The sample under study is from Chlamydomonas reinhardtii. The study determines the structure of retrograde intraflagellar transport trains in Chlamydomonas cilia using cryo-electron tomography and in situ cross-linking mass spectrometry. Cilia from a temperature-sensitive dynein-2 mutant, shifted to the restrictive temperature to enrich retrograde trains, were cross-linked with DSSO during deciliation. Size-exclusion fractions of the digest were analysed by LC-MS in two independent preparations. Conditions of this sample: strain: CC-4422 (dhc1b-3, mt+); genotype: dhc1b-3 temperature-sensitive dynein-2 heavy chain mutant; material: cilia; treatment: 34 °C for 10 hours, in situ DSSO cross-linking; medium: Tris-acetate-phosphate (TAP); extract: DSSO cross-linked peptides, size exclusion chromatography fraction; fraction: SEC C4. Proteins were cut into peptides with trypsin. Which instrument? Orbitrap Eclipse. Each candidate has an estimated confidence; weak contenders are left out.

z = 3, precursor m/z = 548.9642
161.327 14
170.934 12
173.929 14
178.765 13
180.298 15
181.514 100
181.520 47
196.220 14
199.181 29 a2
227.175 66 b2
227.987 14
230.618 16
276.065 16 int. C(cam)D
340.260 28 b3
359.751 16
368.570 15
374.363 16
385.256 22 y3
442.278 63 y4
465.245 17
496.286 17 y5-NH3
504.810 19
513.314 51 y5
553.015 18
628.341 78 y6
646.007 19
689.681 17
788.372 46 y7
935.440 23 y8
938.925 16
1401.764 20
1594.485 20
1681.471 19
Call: LLIIQEFC(cam)DAGPLR (99%)
Mods: carbamidomethylation on C8